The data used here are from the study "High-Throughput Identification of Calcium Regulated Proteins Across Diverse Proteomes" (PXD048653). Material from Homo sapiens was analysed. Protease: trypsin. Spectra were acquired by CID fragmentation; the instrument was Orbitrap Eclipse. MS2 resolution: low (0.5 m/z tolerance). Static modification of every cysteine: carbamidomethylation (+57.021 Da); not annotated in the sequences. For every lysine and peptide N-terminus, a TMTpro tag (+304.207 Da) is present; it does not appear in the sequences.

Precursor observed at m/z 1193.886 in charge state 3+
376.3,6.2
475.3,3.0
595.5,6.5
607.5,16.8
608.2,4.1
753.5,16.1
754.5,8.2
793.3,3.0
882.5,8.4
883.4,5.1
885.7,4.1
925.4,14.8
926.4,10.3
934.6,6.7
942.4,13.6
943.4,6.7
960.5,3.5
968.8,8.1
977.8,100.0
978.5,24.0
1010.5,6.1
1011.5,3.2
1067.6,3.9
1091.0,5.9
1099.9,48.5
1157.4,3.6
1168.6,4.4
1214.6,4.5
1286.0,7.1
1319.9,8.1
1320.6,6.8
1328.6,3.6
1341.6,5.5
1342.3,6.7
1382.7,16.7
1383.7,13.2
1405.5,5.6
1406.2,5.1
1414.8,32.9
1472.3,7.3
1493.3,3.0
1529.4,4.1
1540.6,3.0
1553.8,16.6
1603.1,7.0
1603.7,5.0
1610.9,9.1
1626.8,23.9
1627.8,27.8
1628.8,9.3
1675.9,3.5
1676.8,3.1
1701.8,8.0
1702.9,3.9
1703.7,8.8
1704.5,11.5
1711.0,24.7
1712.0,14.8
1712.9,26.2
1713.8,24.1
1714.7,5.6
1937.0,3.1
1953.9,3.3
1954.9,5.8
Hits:
1. AVYDEQGTVDEDSPVLTQDRDW[Dioxidation]EAYWR	0.80
2. AVYDEQGTVDEDSPVLTQDRDWEAYW[Dioxidation]R	0.05
Source protein: DnaJ homolog subfamily C member 9 (DNAJC9, Q8WXX5)
Location: 76-102
Taxon: Homo sapiens
Matched peaks for the leading candidate: b1 = 376.3, b2 = 475.3, y8^2 = 607.5, b4 = 753.5, b4 iso1 = 754.5, b5 = 882.5, b5 iso1 = 883.4, y13^2 = 885.7, y6 = 942.4, y6 iso1 = 943.4, y15-H2O^2 or y15-NH3^2 = 968.8, y15^2 = 977.8, b6 = 1010.5, b6 iso1 = 1011.5, b7 = 1067.6, y17^2 = 1099.9, b8 = 1168.6, b21^2 = 1319.9, y9 = 1328.6, b10 = 1382.7, b10 iso1 = 1383.7, b23^2 = 1493.3, y11-NH3 = 1540.6, b12 = 1626.8, b12 iso1 = 1627.8, b26^2 = 1703.7, y15 = 1953.9